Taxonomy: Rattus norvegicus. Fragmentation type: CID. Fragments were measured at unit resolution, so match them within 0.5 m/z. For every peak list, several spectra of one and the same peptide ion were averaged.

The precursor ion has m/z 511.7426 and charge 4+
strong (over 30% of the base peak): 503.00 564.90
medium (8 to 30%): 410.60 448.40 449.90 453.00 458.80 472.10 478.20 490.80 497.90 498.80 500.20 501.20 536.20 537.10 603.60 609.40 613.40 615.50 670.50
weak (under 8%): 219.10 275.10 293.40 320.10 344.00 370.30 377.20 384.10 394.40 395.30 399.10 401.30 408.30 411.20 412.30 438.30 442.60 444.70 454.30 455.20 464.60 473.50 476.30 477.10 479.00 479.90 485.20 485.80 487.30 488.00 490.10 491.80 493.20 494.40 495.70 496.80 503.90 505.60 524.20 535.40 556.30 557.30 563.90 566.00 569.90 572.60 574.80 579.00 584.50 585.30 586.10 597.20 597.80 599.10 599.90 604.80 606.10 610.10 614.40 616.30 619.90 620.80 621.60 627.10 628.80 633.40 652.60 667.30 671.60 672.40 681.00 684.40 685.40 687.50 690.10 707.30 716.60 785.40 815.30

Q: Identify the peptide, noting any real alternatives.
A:
1) AFTHGVAMTGGGGVNMGSHQK	almost certain, 99%

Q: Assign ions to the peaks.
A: y2 (275.10), y6 (687.50), y11^2+ (536.20), y12^2+ (564.90), y13^2+ (615.50), y13^3+ (410.60), y19^3+ (609.40), b6 (613.40), b7 (684.40), b9^2+ (458.80), y10-H2O^2+ (498.80), y15^3+ or b10-H2O^2+ (478.20), b6 M+1 (614.40), b7 M+1 (685.40)

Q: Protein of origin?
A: Gamma-adducin (Add3, Q62847), residues 343 to 363.

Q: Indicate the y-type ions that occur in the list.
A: y2, y6, y11, y12, y13 and y19.

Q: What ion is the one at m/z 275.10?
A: The signal at m/z 275.10 corresponds to y2, namely the last 2 residues (QK), charge 1+.